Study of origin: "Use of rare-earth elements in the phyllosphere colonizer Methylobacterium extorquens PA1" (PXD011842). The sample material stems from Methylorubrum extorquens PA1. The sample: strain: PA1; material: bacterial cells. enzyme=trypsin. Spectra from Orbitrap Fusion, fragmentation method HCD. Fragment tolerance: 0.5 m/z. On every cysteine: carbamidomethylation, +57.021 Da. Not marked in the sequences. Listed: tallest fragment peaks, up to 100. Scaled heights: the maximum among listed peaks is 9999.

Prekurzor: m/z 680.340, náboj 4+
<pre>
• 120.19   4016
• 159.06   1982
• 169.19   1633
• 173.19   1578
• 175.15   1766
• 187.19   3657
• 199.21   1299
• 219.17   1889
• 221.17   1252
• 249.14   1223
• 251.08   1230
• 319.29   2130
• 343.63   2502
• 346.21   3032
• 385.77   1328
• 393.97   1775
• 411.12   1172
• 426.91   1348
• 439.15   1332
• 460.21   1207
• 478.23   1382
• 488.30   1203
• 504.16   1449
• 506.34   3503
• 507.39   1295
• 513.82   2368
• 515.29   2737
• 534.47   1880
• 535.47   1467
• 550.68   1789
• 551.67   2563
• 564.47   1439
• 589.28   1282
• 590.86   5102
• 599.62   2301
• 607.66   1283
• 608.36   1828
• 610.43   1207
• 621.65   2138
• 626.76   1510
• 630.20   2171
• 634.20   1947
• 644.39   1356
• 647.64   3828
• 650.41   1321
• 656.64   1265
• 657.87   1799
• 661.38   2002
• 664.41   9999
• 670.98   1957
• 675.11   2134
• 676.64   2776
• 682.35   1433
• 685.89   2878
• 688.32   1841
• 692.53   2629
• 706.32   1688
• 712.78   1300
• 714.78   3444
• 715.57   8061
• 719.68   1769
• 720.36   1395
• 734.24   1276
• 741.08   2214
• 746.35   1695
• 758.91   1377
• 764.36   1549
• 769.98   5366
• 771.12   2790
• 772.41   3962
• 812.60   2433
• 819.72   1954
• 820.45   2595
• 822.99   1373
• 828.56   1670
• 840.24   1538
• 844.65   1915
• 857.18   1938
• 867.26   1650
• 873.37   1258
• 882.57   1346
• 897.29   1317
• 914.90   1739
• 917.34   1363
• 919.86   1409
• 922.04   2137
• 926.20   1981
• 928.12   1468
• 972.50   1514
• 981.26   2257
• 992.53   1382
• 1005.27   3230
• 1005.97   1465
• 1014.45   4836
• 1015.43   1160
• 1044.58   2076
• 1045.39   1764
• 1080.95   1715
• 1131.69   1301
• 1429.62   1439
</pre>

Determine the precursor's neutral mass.
First m/z − 1.00728, then × 4: 2717.331 Da.

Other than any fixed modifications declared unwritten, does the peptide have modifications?
Negative.

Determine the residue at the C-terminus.
Arginine (R)

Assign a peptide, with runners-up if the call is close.
GEPSAHLPPSAFVTFLQNHDQVGNR
Probability correct: 0.99

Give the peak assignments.
y1 175.15
y3 346.21
y6 688.32
y9^2 534.47
y10^2 590.86
y12^2 714.78
y16^2 917.34
y18^2 1014.45
b2 187.19
b7 692.53
b11 1044.58
b15^2 769.98
y18-18^2 1005.27
b2-18 169.19
y11^2 or a7 664.41
imm F 120.19

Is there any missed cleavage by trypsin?
Zero.